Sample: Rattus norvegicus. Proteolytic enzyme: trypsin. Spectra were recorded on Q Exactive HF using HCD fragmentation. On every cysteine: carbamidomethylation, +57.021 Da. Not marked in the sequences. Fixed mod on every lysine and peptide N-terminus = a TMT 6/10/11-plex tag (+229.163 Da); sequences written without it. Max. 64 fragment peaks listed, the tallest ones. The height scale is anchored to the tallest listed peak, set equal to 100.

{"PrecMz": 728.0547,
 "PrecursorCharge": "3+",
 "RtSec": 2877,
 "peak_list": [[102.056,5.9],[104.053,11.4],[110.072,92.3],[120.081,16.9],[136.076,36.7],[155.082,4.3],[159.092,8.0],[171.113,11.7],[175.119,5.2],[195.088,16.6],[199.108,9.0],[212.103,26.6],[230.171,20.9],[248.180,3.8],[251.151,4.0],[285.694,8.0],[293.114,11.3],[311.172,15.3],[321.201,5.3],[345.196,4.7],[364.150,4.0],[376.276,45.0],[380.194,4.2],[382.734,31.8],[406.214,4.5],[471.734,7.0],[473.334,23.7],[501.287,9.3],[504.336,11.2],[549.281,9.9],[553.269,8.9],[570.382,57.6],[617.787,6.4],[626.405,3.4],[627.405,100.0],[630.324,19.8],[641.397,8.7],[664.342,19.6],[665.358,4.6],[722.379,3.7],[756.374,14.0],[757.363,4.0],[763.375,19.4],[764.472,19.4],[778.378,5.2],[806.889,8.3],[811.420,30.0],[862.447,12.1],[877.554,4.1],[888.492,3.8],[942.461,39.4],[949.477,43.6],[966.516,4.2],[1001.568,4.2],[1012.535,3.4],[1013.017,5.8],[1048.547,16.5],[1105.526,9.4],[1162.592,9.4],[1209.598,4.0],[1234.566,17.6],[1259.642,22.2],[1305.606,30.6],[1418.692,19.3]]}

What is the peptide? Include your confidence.
DGVYFMYEALHGPPK
Reliability: 99%

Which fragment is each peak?
immonium E = 102.06, immonium M = 104.05, immonium H = 110.07, immonium F = 120.08, immonium Y = 136.08, int GP = 155.08, int HG = 195.09, cleaved tag = 230.17, int LH = 251.15, y3++ = 285.69, int YE = 293.11, b1 = 345.20, int YEA = 364.15, y1 = 376.28, y5++ = 382.73, y2 = 473.33, b3 = 501.29, y3 = 570.38, y4 = 627.41, parent-NH3+++ = 722.38, b11++ = 778.38, b12++ = 806.89, b5 = 811.42, y6 = 877.55, b6 = 942.46, b7 = 1105.53, b8 = 1234.57, b9 = 1305.61, b10 = 1418.69

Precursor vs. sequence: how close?
The computed m/z is 728.0518; the error is therefore +4.0 ppm.

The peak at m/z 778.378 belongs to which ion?
The peak at m/z 778.378 is assigned to b11++, which represents the first 11 residues (DGVYFMYEALH), charge 2+.

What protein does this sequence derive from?
Adenylosuccinate synthetase (Adss1, A0A8I6G9X7), residues 213 to 227.

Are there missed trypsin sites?
The peptide contains none.